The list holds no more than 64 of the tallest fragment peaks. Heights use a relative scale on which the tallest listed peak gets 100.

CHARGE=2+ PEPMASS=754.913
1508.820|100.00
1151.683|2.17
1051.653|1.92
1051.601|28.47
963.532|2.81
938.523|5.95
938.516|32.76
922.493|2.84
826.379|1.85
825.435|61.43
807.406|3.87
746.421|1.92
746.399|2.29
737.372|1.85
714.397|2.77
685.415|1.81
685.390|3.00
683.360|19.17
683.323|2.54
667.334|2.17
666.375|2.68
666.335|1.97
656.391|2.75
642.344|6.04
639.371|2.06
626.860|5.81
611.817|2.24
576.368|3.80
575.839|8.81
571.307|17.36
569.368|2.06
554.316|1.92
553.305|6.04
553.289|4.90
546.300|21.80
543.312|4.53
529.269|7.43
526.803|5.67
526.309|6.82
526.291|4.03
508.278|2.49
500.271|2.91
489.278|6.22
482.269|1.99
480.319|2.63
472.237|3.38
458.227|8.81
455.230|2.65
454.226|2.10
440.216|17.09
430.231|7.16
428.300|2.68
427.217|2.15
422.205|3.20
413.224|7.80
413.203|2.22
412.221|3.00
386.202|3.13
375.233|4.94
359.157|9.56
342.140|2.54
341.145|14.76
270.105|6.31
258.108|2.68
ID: AGETVLIAAHGNSLR - very high
PTMs: none; Molecular formula: C64H109N21O21; Theoretical neutral mass: 1507.8107 Da; Intensity explained: 78%; Cleavages seen: 9 of 14; Protein: 2,3-bisphosphoglycerate-dependent phosphoglycerate mutase (gpmA, B8GYN6); Precursor neutral mass: 1507.811 Da
Marked peaks:
- 1508.820: parent
- 825.435: y8
- 938.516: y9
- 1051.601: y10
- 546.300: y5
- 683.360: y6
- 571.307: b6
- 440.216: b5-H2O
- 341.145: b4-H2O
- 359.157: b4
- 458.227: b5
- 575.839: y11++
- 413.224: y8++
- 529.269: y5-NH3
- 430.231: a5
- 526.309: y10++
- 489.278: y4
- 553.305: b6-H2O
- 375.233: y3
- 543.312: a6
- 963.532: b10
- 258.108: b3
- 666.375: b7-H2O
- 746.399: parent-NH3++
- 482.269: b10++
- 666.335: y6-NH3
- 737.372: y7-NH3

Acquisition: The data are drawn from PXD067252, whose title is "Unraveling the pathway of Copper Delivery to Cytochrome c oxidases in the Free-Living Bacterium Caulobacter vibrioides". In terms of species, the sample is from Caulobacter vibrioides NA1000. Digestion: trypsin. The data come from timsTOF Pro.